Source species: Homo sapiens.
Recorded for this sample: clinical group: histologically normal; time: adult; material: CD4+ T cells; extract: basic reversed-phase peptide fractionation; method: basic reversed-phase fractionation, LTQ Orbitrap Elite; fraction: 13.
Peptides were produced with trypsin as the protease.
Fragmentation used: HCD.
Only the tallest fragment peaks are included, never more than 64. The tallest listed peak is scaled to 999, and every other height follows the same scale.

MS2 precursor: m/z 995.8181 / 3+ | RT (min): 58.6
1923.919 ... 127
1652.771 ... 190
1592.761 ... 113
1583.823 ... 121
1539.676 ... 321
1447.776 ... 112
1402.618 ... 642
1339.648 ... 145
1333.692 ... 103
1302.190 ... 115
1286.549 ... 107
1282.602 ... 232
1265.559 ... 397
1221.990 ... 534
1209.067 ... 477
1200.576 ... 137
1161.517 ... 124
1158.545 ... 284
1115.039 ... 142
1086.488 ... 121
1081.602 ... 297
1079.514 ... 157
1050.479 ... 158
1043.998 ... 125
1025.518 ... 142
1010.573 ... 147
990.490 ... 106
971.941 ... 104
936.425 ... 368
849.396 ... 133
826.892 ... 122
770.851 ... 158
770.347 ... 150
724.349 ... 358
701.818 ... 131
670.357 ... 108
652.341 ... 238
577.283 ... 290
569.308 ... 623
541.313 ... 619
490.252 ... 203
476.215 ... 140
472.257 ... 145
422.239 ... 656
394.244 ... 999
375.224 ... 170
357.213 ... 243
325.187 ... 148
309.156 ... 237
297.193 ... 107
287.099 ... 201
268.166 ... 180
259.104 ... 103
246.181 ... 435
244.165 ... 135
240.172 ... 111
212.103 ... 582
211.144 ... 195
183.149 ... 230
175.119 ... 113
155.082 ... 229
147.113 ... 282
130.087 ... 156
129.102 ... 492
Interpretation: PGGPLFTSAAYTAVLHHSQNPDFSDEVK [99%]
Error: +0.7 ppm | Explained intensity: 80% | Protein: Dedicator of cytokinesis protein 10 (DOCK10, Q96BY6) | Protein's organism: Homo sapiens | Order not shown by the fragments: P1-G2, T12-V14, S18-Q19, P21-D22
Peak annotations: {"129.102": "y1-H2O", "130.087": "y1-NH3", "147.113": "y1", "155.082": "b2", "183.149": "int(PL-CO)", "211.144": "int(PL)", "212.103": "b3", "246.181": "y2", "268.166": "int(GPL)", "309.156": "b4", "325.187": "int(GGPL)", "357.213": "y3-H2O", "375.224": "y3", "394.244": "a5", "422.239": "b5", "490.252": "y4", "541.313": "a6", "569.308": "b6", "577.283": "y5", "652.341": "b7-H2O", "670.357": "b7", "701.818": "y12^2", "724.349": "y6", "770.347": "y13^2", "770.851": "y13^2+i", "826.892": "y14^2", "936.425": "y8", "1025.518": "b20^2", "1043.998": "y18^2", "1050.479": "y9", "1079.514": "y19^2", "1115.039": "y20^2", "1158.545": "y21^2", "1161.517": "y10-NH3", "1200.576": "y22-NH3^2", "1209.067": "y22^2", "1265.559": "y11", "1282.602": "y23^2", "1333.692": "b14", "1402.618": "y12", "1539.676": "y13", "1583.823": "b16", "1652.771": "y14", "1923.919": "y17"}